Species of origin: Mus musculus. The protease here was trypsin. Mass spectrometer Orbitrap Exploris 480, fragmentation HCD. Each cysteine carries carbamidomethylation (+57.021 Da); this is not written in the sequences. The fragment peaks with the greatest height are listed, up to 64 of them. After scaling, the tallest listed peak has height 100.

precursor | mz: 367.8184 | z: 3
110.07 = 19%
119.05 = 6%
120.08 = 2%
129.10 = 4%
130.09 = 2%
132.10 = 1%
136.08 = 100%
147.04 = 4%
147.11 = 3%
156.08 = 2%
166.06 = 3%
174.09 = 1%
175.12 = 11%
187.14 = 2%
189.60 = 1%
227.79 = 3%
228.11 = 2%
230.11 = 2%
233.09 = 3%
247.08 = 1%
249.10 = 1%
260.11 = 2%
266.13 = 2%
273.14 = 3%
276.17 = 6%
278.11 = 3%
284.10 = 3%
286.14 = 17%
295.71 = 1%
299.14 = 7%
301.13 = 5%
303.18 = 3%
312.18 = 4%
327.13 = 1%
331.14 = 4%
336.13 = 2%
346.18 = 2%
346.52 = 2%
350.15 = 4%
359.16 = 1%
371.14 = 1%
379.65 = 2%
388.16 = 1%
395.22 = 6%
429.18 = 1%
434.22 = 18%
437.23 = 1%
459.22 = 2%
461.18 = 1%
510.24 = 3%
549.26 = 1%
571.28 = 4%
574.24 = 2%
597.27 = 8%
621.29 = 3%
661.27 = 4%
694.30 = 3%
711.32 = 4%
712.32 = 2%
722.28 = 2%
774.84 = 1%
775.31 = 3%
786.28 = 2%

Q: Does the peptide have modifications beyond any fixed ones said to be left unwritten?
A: Yes, namely oxidation on M6.

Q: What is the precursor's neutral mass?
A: Evaluating 3 × (m/z − 1.00728) gives 1100.433 Da.

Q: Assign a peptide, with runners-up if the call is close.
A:
1. YYNSDM(ox)HR - 99%

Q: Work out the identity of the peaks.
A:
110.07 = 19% [imm. H]
119.05 = 6% [?]
120.08 = 2% [?]
129.10 = 4% [?]
130.09 = 2% [?]
132.10 = 1% [?]
136.08 = 100% [imm. Y]
147.04 = 4% [?]
147.11 = 3% [?]
156.08 = 2% [?]
166.06 = 3% [?]
174.09 = 1% [?]
175.12 = 11% [y1]
187.14 = 2% [?]
189.60 = 1% [?]
227.79 = 3% [?]
228.11 = 2% [?]
230.11 = 2% [y3++]
233.09 = 3% [?]
247.08 = 1% [?]
249.10 = 1% [?]
260.11 = 2% [?]
266.13 = 2% [?]
273.14 = 3% [?]
276.17 = 6% [?]
278.11 = 3% [int YN]
284.10 = 3% [?]
286.14 = 17% [?]
295.71 = 1% [?]
299.14 = 7% [a2]
301.13 = 5% [?]
303.18 = 3% [?]
312.18 = 4% [y2]
327.13 = 1% [b2]
331.14 = 4% [y5++]
336.13 = 2% [?]
346.18 = 2% [?]
346.52 = 2% [?]
350.15 = 4% [?]
359.16 = 1% [?]
371.14 = 1% [?]
379.65 = 2% [y6-NH3++]
388.16 = 1% [y6++]
395.22 = 6% [y3-CH4SO]
429.18 = 1% [?]
434.22 = 18% [?]
437.23 = 1% [?]
459.22 = 2% [y3]
461.18 = 1% [y7-NH3++]
510.24 = 3% [y4-CH4SO]
549.26 = 1% [?]
571.28 = 4% [?]
574.24 = 2% [y4]
597.27 = 8% [y5-CH4SO]
621.29 = 3% [?]
661.27 = 4% [y5]
694.30 = 3% [?]
711.32 = 4% [y6-CH4SO]
712.32 = 2% [?]
722.28 = 2% [?]
774.84 = 1% [?]
775.31 = 3% [y6]
786.28 = 2% [?]

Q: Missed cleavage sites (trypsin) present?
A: Missed sites: 0.

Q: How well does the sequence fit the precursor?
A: Using the theoretical m/z of 367.8188, one obtains an error of -1.1 ppm.